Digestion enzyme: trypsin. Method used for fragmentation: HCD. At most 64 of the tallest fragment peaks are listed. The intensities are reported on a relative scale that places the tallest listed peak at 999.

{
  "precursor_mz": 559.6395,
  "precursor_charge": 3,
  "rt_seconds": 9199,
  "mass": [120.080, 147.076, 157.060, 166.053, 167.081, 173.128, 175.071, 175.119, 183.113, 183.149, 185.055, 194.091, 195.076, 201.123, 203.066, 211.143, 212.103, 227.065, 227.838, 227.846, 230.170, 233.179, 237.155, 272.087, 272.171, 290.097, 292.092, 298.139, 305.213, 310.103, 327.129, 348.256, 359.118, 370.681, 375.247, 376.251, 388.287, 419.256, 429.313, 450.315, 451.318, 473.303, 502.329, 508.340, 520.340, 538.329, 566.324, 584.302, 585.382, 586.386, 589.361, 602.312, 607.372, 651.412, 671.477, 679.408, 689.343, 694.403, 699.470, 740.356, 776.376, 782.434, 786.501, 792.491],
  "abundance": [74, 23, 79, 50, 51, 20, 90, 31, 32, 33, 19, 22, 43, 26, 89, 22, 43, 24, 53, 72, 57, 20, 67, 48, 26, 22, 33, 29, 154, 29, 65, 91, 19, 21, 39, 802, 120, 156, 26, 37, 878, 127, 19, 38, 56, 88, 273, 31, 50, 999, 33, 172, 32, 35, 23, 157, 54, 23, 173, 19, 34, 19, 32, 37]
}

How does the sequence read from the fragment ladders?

Precursor: m/z 559.6395; charge: 3+; neutral mass: 1675.897 Da.

y ladder (C-terminus first), start = water + proton (19.018):
y1 451.318: +432.300 = K(+304.21)
y2 602.312: +150.994 = C(+47.98)
y3 689.343: +87.031 = S
y4 776.376: +87.033 = S
Remaining mass between the last y ion and MH+: 900.53 = a stretch that the mass alone does not identify

Series: b; read from: N-terminus; start: a proton (1.007):
b1 376.251: +375.244 = A with the terminal +304.21
b2 473.303: +97.052 = P
b3 586.386: +113.083 = L/I
b4 699.470: +113.084 = L/I
b5 786.501: +87.031 = S

The complement of y 776.376 lies 115.03 from b 786.501: D

We match the spectrum to [TMTpro]-APILSDSSC[Trioxidation]K[TMTpro], calculated mass 1675.895 Da. The steps do not tell L from I, so the letters chosen there are not shown by the ladders.

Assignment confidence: 90%
Annotation: 147.076 [SS-CO internal] | 157.060 [SS-H2O internal] | 173.128 [LS-CO internal] | 175.071 [SS internal] | 183.113 [LS-H2O internal] | 183.149 [PI-CO internal] | 185.055 [SD-H2O internal] | 201.123 [LS internal] | 203.066 [SD internal] | 211.143 [PI internal] | 272.087 [SDS-H2O internal] | 290.097 [SDS internal] | 305.213 [tag ion] | 348.256 [a1] | 376.251 [b1] | 451.318 [y1] | 473.303 [b2] | 584.302 [y2-H2O] | 586.386 [b3] | 602.312 [y2] | 671.477 [a4] | 689.343 [y3] | 699.470 [b4] | 776.376 [y4] | 786.501 [b5]